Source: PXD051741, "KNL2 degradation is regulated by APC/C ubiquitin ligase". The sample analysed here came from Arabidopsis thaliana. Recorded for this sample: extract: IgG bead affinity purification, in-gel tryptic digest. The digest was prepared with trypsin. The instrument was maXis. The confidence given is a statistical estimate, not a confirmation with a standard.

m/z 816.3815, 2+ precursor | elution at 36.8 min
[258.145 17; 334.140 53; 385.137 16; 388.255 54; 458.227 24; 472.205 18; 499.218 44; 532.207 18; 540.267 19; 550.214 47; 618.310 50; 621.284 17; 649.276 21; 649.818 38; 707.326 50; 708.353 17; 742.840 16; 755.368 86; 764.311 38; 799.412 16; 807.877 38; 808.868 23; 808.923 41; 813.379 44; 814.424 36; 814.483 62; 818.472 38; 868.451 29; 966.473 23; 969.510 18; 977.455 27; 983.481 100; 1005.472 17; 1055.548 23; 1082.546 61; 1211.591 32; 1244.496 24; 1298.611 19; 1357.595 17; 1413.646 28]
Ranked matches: {"FADSEVDLHDDLQK": "99%"}
Molecular formula: C70H106N18O27
Error: +0.6 ppm
Bonds covered: 11 of 13
Peak assignments: [(258.145, "y2-NH3"), (334.140, "b3"), (388.255, "y3"), (472.205, "internal DDLQ"), (532.207, "b5-H2O"), (550.214, "b5"), (618.310, "y5"), (621.284, "a6"), (649.276, "b6"), (649.818, "y11(2+)"), (707.326, "y12(2+)"), (742.840, "y13(2+)"), (755.368, "y6"), (764.311, "b7"), (807.877, "parent-NH3(2+)"), (868.451, "y7"), (983.481, "y8"), (1082.546, "y9"), (1211.591, "y10"), (1244.496, "b11"), (1298.611, "y11"), (1357.595, "b12"), (1413.646, "y12")]